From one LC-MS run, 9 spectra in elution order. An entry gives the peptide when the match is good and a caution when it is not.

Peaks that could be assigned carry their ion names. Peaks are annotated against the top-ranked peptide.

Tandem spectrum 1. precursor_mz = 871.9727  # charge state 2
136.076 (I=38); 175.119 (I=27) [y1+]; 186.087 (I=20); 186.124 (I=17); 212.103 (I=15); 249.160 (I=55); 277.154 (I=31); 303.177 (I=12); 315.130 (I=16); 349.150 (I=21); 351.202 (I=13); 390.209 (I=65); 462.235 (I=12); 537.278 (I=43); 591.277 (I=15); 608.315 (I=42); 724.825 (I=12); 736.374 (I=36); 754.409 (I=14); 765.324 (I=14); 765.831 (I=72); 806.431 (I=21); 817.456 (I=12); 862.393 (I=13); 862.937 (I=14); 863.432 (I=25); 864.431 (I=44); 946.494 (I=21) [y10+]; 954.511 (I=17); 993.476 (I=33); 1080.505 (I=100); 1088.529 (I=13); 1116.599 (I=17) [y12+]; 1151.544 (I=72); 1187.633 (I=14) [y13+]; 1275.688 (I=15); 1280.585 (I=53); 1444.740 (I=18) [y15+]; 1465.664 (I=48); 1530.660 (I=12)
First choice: K[Carbamidomethyl]LEQAGLGEGGGITTVR
Conf.: low
Measured neutral mass: 1741.931 Da

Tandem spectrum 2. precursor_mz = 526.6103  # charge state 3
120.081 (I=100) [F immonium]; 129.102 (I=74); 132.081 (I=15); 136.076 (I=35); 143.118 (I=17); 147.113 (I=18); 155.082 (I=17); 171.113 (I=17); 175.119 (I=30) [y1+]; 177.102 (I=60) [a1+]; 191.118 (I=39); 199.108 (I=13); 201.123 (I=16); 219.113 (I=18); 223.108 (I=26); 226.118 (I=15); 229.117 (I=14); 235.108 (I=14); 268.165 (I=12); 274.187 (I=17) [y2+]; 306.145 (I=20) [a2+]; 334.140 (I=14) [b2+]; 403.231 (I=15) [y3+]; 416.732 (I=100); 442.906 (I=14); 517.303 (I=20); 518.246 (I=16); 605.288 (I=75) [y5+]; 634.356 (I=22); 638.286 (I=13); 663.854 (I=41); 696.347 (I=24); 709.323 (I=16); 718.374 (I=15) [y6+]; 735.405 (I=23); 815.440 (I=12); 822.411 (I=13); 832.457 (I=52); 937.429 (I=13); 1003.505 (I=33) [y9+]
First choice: [Carbamidomethyl]-FELKPSTISDEVR
Conf.: low
Competing matches: FE[Carbamidomethyl]LKPSTISDEVR (very low)
Measured neutral mass: 1576.809 Da

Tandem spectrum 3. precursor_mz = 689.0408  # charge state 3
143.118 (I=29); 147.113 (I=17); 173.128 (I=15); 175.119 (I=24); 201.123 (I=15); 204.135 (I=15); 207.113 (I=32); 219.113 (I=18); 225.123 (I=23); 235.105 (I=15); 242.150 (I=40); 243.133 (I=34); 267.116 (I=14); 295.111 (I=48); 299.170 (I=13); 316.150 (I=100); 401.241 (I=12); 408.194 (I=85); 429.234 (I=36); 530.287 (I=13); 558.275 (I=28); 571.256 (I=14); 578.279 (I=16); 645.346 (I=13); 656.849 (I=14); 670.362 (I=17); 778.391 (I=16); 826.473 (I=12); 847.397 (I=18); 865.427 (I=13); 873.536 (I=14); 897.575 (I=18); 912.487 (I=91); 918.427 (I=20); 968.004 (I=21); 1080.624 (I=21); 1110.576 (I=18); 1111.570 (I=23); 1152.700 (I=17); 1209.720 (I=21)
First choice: unknown
Measured neutral mass: 2064.101 Da

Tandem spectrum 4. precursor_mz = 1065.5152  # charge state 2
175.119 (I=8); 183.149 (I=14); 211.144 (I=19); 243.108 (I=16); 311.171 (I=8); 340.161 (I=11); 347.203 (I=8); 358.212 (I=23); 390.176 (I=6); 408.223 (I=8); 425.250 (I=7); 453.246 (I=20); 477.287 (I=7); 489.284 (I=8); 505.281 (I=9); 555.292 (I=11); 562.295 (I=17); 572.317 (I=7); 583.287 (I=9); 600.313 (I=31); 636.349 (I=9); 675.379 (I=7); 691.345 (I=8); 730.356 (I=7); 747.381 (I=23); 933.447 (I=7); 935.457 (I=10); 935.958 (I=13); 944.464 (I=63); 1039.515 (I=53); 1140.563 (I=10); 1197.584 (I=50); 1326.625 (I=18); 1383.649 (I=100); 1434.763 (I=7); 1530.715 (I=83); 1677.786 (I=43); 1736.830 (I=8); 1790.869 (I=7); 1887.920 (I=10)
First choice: unassigned
Measured neutral mass: 2129.016 Da

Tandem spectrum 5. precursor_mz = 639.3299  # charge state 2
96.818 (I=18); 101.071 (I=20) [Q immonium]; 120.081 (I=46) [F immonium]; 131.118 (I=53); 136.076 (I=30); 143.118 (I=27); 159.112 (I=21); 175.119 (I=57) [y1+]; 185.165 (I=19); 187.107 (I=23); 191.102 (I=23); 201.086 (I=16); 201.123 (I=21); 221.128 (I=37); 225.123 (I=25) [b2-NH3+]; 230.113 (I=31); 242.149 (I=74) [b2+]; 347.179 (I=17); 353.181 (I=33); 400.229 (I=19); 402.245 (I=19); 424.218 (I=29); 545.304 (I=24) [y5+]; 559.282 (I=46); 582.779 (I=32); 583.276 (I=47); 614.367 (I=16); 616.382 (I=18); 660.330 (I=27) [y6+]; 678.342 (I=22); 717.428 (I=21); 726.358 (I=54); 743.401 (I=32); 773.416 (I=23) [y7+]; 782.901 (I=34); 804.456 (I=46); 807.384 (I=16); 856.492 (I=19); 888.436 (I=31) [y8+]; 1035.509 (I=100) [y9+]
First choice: LQFDLDADAIR picked at isotope +1
Conf.: very high
PTMs: none
Measured neutral mass: 1276.645 Da (M+1 peak)
Order not shown by the fragments: L1-Q2, A7-I10

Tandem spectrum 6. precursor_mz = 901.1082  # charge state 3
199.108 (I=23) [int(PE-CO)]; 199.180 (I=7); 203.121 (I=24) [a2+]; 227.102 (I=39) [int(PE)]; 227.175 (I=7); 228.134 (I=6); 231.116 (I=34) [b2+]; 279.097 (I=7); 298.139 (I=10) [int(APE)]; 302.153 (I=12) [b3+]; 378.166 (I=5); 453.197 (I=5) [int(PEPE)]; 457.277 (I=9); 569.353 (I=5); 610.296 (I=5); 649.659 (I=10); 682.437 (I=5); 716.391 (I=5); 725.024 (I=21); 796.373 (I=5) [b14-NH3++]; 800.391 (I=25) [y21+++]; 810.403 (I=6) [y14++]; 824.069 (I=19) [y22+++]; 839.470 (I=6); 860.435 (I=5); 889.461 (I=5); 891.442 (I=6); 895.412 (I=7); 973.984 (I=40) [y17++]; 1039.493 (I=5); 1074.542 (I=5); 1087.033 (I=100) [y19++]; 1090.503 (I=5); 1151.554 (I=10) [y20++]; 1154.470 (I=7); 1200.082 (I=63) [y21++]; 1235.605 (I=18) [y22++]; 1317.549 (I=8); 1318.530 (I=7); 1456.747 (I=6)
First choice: VMAPEPEPMVELEREPSALEAYGR picked at isotope +1
Conf.: high
PTMs: none
Measured neutral mass: 2700.303 Da (M+1 peak)
Order not shown by the fragments: V1-M2, P6-E7, P8-V10, E11-R24

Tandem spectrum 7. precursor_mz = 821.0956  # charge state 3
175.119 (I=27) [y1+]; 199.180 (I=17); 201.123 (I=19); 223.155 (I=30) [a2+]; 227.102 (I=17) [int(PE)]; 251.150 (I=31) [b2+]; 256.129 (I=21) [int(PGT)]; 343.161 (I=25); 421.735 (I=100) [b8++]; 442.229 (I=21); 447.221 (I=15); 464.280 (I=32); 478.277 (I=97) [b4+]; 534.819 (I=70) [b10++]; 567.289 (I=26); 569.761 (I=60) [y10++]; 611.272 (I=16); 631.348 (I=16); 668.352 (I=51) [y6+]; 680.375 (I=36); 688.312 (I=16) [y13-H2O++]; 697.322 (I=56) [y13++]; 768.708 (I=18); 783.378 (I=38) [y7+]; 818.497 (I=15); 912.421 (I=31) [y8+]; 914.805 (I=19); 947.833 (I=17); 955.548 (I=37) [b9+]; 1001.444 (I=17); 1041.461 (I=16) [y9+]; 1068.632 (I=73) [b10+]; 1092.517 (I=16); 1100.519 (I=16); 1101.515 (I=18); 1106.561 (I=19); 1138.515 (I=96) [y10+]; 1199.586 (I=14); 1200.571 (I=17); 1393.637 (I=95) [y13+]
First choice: HILNLGHGILPGTPEEN[Deamidated]GAAFFR
Conf.: very high
PTMs: deamidation on N17
Measured neutral mass: 2460.265 Da
Order not shown by the fragments: H1-I2, L3-N4, L5-G8, P11-T13, G18-F22

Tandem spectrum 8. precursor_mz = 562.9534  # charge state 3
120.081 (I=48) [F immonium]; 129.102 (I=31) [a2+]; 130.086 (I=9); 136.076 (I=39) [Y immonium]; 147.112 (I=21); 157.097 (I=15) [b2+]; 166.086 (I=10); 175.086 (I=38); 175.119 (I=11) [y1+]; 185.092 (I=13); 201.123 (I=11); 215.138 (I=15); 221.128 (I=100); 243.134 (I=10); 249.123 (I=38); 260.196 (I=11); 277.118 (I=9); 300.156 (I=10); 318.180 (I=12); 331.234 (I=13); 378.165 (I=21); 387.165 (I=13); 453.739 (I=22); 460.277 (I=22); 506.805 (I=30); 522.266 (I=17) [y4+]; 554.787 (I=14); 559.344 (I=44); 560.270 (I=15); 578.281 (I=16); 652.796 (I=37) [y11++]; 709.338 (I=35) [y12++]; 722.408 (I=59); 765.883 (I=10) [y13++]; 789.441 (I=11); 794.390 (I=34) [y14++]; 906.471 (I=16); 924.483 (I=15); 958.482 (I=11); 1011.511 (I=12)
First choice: VGLLGDDFVLNPSYR plus a sodium ion in place of a proton (+21.982 Da), site not determined
Conf.: low
Measured neutral mass: 1685.838 Da

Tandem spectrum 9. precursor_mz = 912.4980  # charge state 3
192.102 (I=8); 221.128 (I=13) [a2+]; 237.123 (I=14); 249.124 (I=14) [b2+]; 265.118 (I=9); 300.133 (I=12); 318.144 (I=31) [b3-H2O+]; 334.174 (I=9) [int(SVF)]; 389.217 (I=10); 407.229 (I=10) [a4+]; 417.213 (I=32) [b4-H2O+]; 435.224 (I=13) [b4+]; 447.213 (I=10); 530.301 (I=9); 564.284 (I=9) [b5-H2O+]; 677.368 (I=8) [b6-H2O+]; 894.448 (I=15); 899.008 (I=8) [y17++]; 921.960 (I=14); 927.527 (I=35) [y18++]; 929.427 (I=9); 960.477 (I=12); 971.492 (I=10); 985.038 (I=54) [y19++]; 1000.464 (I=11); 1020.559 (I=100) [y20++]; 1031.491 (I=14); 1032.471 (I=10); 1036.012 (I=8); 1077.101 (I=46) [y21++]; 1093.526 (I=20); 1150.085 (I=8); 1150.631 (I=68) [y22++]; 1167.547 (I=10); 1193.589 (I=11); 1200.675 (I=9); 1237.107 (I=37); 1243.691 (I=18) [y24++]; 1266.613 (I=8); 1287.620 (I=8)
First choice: FTSVFIAN[Deamidated]GASGLRPITSADQLVQLK picked at isotope +1
Conf.: high
PTMs: deamidation on N8
Measured neutral mass: 2734.472 Da (M+1 peak)
Order not shown by the fragments: F1-T2, S3-V4, A10-K26

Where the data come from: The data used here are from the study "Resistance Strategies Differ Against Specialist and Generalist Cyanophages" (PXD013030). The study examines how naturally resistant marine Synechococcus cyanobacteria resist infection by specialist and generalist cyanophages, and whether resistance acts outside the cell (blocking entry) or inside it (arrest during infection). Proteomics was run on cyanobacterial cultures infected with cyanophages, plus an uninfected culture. Experimental condition: organism: Synechococcus; treatment: uninfected. Digestion protease: trypsin. The instrument was Q Exactive, and the fragmentation method was HCD.